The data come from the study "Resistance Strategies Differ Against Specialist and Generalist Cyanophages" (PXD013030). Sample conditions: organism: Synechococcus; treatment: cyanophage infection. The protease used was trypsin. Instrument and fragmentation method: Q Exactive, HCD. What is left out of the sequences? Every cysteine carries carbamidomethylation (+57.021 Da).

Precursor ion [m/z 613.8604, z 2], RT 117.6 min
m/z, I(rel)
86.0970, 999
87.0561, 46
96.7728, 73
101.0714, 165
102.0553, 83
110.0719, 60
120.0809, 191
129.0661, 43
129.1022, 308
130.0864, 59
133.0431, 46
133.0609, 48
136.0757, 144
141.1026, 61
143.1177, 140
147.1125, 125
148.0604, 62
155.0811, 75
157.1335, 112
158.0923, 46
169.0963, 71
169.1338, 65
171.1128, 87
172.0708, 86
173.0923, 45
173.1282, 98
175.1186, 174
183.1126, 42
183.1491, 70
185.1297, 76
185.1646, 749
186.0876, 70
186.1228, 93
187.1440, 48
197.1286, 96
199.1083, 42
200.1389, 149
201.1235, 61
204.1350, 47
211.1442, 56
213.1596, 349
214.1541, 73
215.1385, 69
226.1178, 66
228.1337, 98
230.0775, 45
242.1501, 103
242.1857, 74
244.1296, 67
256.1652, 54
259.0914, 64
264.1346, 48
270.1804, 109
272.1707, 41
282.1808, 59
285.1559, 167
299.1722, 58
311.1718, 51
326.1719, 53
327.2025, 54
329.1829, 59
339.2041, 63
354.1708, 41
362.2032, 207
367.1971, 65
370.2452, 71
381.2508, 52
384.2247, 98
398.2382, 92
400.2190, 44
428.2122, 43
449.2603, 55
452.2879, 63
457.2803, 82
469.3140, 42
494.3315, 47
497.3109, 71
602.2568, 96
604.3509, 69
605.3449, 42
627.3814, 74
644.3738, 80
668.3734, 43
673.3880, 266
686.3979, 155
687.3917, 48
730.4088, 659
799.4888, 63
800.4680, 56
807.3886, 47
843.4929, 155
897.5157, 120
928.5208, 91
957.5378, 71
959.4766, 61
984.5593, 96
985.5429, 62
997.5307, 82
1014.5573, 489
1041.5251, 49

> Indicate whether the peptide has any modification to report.
No, there is none to report.

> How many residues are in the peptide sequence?
The peptide is 12 residues long.

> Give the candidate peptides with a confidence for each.
VLGNLGPTISQK, confident

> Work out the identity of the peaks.
86.0970  immonium L/I
87.0561  immonium N
101.0714  immonium Q
129.1022  y1-H2O
130.0864  y1-NH3
143.1177  internal LG-CO
147.1125  y1
155.0811  internal GP
171.1128  internal LG
172.0708  internal GN
173.1282  internal IS-CO
183.1126  internal IS-H2O
185.1646  a2
187.1440  internal TI-CO
197.1286  internal TI-H2O
199.1083  internal PT
200.1389  internal NL-CO
201.1235  internal IS
213.1596  b2
215.1385  internal TI
228.1337  internal NL
242.1857  a3
270.1804  b3
285.1559  internal LGN
311.1718  internal ISQ-H2O
329.1829  internal ISQ
362.2032  y3
367.1971  b4-NH3
384.2247  b4
398.2382  internal LGNL
457.2803  y4-H2O
469.3140  a5
497.3109  b5
605.3449  p-NH3++
673.3880  y6
730.4088  y7
843.4929  y8
957.5378  y9
997.5307  y10-NH3
1014.5573  y10

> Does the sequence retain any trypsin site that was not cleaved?
Count: 0.

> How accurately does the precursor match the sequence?
theoretical_mz=613.8588; error=+2.6 ppm.

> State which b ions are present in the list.
b2, b3, b4 and b5.

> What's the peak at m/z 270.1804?
What appears at m/z 270.1804 is b3, namely the first 3 residues (VLG), charge 1+.